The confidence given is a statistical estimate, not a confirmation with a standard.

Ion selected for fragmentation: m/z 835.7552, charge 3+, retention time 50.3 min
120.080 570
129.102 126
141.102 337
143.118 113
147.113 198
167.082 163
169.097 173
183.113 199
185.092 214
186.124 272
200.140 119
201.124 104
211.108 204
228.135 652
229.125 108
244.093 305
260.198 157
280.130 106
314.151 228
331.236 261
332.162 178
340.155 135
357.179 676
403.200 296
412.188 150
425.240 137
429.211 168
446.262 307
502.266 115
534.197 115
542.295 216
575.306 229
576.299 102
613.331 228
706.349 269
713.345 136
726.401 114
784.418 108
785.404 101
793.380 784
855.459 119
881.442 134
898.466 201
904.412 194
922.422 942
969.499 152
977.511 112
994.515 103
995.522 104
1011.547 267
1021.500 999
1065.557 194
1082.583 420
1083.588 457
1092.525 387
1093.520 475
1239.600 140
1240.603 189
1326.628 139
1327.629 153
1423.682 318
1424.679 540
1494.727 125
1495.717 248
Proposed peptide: LNEINEK(cam)IAPSFAVESMEDALK (confidence 90%)
PTMs: carbamidomethylation on K7 | Precursor mass error: -1.2 ppm | Cleavages seen: 18 of 21 | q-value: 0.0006 | Source protein: Carbamoyl-phosphate synthase [ammonia], mitochondrial (Cps1, Q8C196) | Position in protein: 554-575 | Taxon: Mus musculus | Neutral mass: 2504.244 Da
Peak labels: 120.080 imm F, 129.102 y1-H2O, 141.102 int(AP-CO), 147.113 y1, 167.082 int(PS-H2O), 169.097 int(AP), 185.092 int(PS), 200.140 a2, 211.108 b2-NH3, 228.135 b2, 244.093 int(NE), 260.198 y2, 314.151 int(PSF-H2O), 331.236 y3, 332.162 int(PSF), 340.155 b3-NH3, 357.179 b3, 403.200 int(APSF), 429.211 int(NEK(cam)), 446.262 y4, 502.266 int(PSFAV), 542.295 int(INEK(cam)), 575.306 y5, 706.349 y6, 713.345 b6, 793.380 y7, 881.442 b7-NH3, 898.466 b7, 904.412 y8-H2O, 922.422 y8, 994.515 b8-NH3, 995.522 b8-NH3+i, 1011.547 b8, 1021.500 y9, 1065.557 b9-NH3, 1082.583 b9, 1083.588 b9+i, 1092.525 y10, 1093.520 y10+i, 1239.600 y11, 1240.603 y11+i, 1326.628 y12, 1327.629 y12+i, 1423.682 y13, 1424.679 y13+i, 1494.727 y14

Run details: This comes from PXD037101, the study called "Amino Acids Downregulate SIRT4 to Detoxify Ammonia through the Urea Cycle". Species: Mus musculus. The study asks how amino acids regulate ammonia removal and shows that SIRT4 removes lysine carbamylation from ornithine transcarbamylase (OTC K307) to inactivate it. These two runs are carbamyl-lysine-enriched peptide analyses of mouse liver, used to screen for carbamylated proteins. Recorded for this sample: material: liver; extract: carbamyl-lysine peptide immunoenrichment. The peptides result from digestion with trypsin. Acquisition: HCD on Orbitrap Fusion Lumos.